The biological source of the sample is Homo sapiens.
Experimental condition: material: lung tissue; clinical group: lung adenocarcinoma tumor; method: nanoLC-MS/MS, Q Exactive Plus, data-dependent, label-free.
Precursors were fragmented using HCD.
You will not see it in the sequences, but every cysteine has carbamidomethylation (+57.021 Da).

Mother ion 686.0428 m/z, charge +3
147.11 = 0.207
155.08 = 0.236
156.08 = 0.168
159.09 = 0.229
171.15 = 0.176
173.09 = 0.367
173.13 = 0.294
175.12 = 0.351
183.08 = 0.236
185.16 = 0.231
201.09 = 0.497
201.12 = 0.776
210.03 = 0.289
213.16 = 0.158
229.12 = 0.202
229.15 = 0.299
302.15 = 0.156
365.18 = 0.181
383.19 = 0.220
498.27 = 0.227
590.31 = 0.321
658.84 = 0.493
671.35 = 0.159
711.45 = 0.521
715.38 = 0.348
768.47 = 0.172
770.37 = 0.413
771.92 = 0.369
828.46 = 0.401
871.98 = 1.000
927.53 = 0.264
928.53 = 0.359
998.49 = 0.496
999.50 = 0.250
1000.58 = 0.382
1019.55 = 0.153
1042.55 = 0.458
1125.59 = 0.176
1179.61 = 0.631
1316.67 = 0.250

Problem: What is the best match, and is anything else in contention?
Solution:
1) EAISLIIHHDSEPNLLVR	0.99

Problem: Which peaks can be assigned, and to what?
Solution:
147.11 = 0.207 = ?
155.08 = 0.236 = ?
156.08 = 0.168 = ?
159.09 = 0.229 = ?
171.15 = 0.176 = ?
173.09 = 0.367 = a2
173.13 = 0.294 = int IS-CO
175.12 = 0.351 = y1
183.08 = 0.236 = b2-H2O
185.16 = 0.231 = int LV-CO
201.09 = 0.497 = b2
201.12 = 0.776 = int IS
210.03 = 0.289 = ?
213.16 = 0.158 = int LV
229.12 = 0.202 = ?
229.15 = 0.299 = ?
302.15 = 0.156 = ?
365.18 = 0.181 = ?
383.19 = 0.220 = b4-H2O
498.27 = 0.227 = ?
590.31 = 0.321 = y10++
658.84 = 0.493 = y11++
671.35 = 0.159 = ?
711.45 = 0.521 = y6
715.38 = 0.348 = y12++
768.47 = 0.172 = ?
770.37 = 0.413 = b14-NH3++
771.92 = 0.369 = y13++
828.46 = 0.401 = y14++
871.98 = 1.000 = y15++
927.53 = 0.264 = y8
928.53 = 0.359 = y16++
998.49 = 0.496 = ?
999.50 = 0.250 = ?
1000.58 = 0.382 = ?
1019.55 = 0.153 = ?
1042.55 = 0.458 = y9
1125.59 = 0.176 = ?
1179.61 = 0.631 = y10
1316.67 = 0.250 = y11

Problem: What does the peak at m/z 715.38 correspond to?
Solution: That's y12++ at m/z 715.38, in other words the last 12 residues (IHHDSEPNLLVR), charge 2+.